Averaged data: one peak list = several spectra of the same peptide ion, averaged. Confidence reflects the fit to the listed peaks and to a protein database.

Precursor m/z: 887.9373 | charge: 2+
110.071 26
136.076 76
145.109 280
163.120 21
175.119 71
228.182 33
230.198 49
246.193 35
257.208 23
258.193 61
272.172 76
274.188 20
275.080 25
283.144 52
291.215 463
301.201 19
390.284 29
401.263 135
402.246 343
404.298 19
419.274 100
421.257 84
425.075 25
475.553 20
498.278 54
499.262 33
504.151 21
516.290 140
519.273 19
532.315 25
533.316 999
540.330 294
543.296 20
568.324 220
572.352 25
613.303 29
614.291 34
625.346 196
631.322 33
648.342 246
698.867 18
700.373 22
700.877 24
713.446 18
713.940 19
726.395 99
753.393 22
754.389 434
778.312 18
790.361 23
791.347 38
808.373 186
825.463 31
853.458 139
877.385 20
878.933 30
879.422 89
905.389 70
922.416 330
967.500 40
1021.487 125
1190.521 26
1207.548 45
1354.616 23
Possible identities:
#1 [iTRAQ4plex]-IYFGEVNC[Carbamidomethyl]DNQK[iTRAQ4plex] - 99%
Monoisotopic mass: 1773.8600 Da; Intensity explained: 87%
Identified fragments:
* 136.076 = Imm-Y
* 145.109 = tag ion
* 230.198 = a1
* 258.193 = b1
* 274.188 = y1-NH3
* 275.080 = int(NC[Carbamidomethyl])
* 291.215 = y1
* 401.263 = y2-H2O
* 402.246 = y2-NH3
* 419.274 = y2
* 421.257 = b2
* 504.151 = int(NC[Carbamidomethyl]DN)
* 516.290 = y3-NH3
* 533.316 = y3
* 540.330 = a3
* 568.324 = b3
* 625.346 = b4
* 631.322 = y4-NH3
* 648.342 = y4
* 726.395 = a5
* 754.389 = b5
* 790.361 = y5-H2O
* 791.347 = y5-NH3
* 808.373 = y5
* 825.463 = a6
* 853.458 = b6
* 878.933 = parent-H2O²⁺
* 879.422 = parent-NH3²⁺
* 905.389 = y6-NH3
* 922.416 = y6
* 967.500 = b7
* 1021.487 = y7
* 1190.521 = y9-NH3
* 1207.548 = y9
* 1354.616 = y10

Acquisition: Species: Plasmodium falciparum. Which fragmentation method? HCD.